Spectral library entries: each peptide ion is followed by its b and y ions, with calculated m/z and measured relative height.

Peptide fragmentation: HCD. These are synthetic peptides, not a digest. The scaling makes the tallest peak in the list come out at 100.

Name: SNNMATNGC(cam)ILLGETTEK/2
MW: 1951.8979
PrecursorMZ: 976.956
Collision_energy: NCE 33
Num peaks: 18
147.113 13 y1
202.082 87 b2
276.155 8 y2
316.125 58 b3
377.203 17 y3
447.166 17 b4
478.251 37 y4
518.203 4 b5
607.293 13 y5
664.315 100 y6
777.399 58 y7
890.483 59 y8
1003.567 21 y9
1163.598 13 y10
1220.619 37 y11
1334.662 25 y12
1435.710 35 y13
1506.747 26 y14

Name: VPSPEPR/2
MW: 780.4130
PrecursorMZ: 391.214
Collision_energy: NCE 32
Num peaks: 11
175.119 5 y1
197.128 8 b2
249.637 35 y4²⁺
272.172 32 y2
284.160 3 b3
293.153 4 y5²⁺
341.680 24 y6²⁺
401.214 6 y3
498.267 100 y4
585.299 65 y5
682.352 27 y6

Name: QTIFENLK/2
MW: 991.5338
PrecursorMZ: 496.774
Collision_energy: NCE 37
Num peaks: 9
147.113 45 y1
230.114 10 b2
260.197 29 y2
325.679 2 y5²⁺
374.240 47 y3
503.282 46 y4
650.351 100 y5
763.435 23 y6
864.483 6 y7

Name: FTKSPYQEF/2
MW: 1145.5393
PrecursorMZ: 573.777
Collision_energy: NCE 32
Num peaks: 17
166.086 100 y1
249.123 23 b2
281.155 6 b5²⁺
295.129 9 y2
377.218 12 b3
423.187 7 y3
426.716 14 b7²⁺
464.250 31 b4
491.237 6 b8²⁺
561.303 8 b5
683.304 19 y5
724.366 20 b6
770.336 9 y6
852.425 20 b7
898.430 32 y7
981.468 9 b8
999.478 16 y8

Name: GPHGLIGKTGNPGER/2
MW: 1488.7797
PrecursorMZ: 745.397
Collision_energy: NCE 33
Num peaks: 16
175.119 18 y1
292.140 30 b3
349.162 17 b4
458.236 19 y4
462.246 42 b5
575.330 38 b6
599.831 18 y12²⁺
629.300 12 y6
668.360 59 y13²⁺
730.348 26 y7
858.443 9 y8
915.464 100 y9
1028.548 59 y10
1141.632 21 y11
1198.654 55 y12
1335.713 8 y13

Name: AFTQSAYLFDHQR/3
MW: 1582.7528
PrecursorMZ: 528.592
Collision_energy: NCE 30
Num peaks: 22
175.119 12 y1
219.113 52 b2
220.622 15 y3²⁺
278.135 5 y4²⁺
303.178 16 y2
320.160 9 b3
351.670 18 y5²⁺
408.212 17 y6²⁺
440.236 57 y3
448.219 2 b4
489.743 23 y7²⁺
525.262 20 y8²⁺
555.263 55 y4
568.778 82 y9²⁺
632.807 22 y10²⁺
683.331 72 y11²⁺
702.332 100 y5
756.865 2 y12²⁺
815.416 60 y6
978.479 44 y7
1049.516 20 y8
1136.548 57 y9

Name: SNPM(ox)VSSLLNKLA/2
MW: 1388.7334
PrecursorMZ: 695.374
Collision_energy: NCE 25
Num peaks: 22
202.082 8 b2
203.139 3 y2
331.234 3 y3
445.277 4 y4
446.170 3 b4
545.239 5 b5
558.361 2 y5
594.308 3 b11²⁺
594.836 100 y11²⁺
632.271 2 b6
650.850 6 b12²⁺
651.858 1 y12²⁺
671.445 1 y6
758.477 2 y7
832.387 1 b8
845.509 8 y8
944.578 3 y9
945.471 2 b9
1059.514 2 b10
1091.613 1 y10
1187.609 1 b11
1188.666 7 y11

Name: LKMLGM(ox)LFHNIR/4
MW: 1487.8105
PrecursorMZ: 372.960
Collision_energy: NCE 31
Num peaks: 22
175.119 29 y1
242.186 17 b2
270.156 54 y4²⁺
288.203 16 y2
335.176 2 y8³⁺
343.690 36 y5²⁺
373.227 44 b3
400.232 25 y6²⁺
402.246 59 y3
459.249 4 y11³⁺
473.750 11 y7²⁺
486.311 3 b4
502.261 21 y8²⁺
539.305 100 y4
543.332 5 b5
558.803 16 y9²⁺
624.323 11 y10²⁺
686.373 62 y5
688.370 6 y11²⁺
690.368 3 b6
799.457 27 y6
1003.514 5 y8

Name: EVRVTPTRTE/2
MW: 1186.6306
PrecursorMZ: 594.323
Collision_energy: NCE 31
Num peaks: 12
148.060 6 y1
229.118 1 b2
249.108 4 y2
385.219 5 b3
470.272 11 b8²⁺
480.267 2 y8²⁺
520.796 8 b9²⁺
529.801 100 y9²⁺
603.310 12 y5
704.357 8 y6
783.436 2 b7
803.426 6 y7

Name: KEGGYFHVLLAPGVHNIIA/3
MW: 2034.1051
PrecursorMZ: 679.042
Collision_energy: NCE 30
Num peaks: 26
203.139 7 y2
258.145 2 b2
410.193 100 b7²⁺
459.727 77 b8²⁺
516.269 58 b9²⁺
535.251 2 b5
567.325 9 y5
572.811 33 b10²⁺
608.330 29 b11²⁺
682.320 17 b6
685.367 4 b13²⁺
723.415 1 y7
734.901 7 b14²⁺
819.378 23 b7
820.468 31 y8
860.452 5 b16²⁺
889.491 2 y17²⁺
891.505 15 y9
916.994 3 b17²⁺
918.447 6 b8
954.012 2 y18²⁺
1004.589 9 y10
1031.531 3 b9
1117.673 9 y11
1144.615 2 b10
1215.652 5 b11

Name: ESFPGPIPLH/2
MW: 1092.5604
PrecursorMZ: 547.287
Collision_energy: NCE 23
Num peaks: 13
156.077 7 y1
217.082 7 b2
364.150 12 b3
365.716 100 y7²⁺
366.214 62 y3
439.250 32 y8²⁺
461.203 1 b4
518.225 1 b5
576.350 11 y5
633.372 15 y6
728.361 3 b7
730.425 94 y7
877.493 3 y8

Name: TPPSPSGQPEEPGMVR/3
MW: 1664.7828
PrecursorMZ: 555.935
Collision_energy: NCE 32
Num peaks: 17
175.119 7 y1
199.108 19 b2
274.187 4 y2
280.155 34 y5²⁺
405.228 3 y3
457.724 31 y8²⁺
462.249 17 y4
480.245 5 b5
559.302 100 y5
624.299 3 b7
688.345 32 y6
734.348 20 y14²⁺
752.357 21 b8
817.387 16 y7
914.440 40 y8
978.453 2 b10
1107.495 3 b11

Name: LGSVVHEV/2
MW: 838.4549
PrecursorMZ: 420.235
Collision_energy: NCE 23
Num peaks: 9
118.086 12 y1
171.113 31 b2
258.145 10 b3
384.188 22 y3
483.256 25 y4
582.325 11 y5
593.341 3 b6
669.357 53 y6
726.378 100 y7

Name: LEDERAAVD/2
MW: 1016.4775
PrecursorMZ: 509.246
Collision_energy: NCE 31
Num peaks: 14
134.045 16 y1
233.113 11 y2
243.134 24 b2
357.674 5 b6²⁺
358.161 3 b3
393.193 10 b7²⁺
531.289 5 y5
643.305 8 b5
660.331 31 y6
714.342 6 b6
775.358 100 y7
785.379 67 b7
884.447 14 b8
904.401 50 y8